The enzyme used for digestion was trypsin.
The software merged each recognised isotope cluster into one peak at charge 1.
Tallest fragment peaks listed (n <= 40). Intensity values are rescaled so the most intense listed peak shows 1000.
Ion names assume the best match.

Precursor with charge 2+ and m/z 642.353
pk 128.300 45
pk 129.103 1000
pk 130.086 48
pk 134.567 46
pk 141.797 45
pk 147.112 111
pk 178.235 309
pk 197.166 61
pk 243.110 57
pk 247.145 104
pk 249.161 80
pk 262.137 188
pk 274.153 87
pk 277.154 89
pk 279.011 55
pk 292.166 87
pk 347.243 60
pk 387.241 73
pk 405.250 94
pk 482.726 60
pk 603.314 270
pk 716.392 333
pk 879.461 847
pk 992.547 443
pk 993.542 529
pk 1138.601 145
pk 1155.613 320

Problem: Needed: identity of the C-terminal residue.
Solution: Lysine, K.

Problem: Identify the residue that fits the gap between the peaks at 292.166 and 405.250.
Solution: The spacing of 113.084 matches leucine or isoleucine (L/I), whose residue mass is 113.084.

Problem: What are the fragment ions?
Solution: 129.103 y(1)-H2O; 130.086 y(1)-NH3; 147.112 y(1); 243.110 internal NQ; 249.161 internal YI-CO; 262.137 y(2); 274.153 b(2)-H2O; 277.154 internal YI; 292.166 b(2); 387.241 b(3)-H2O; 405.250 b(3); 603.314 y(5); 716.392 y(6); 879.461 y(7); 992.547 y(8); 993.542 y(8) iso1; 1155.613 y(9)

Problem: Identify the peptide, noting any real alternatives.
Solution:
1. KYIYINQVDK - 0.99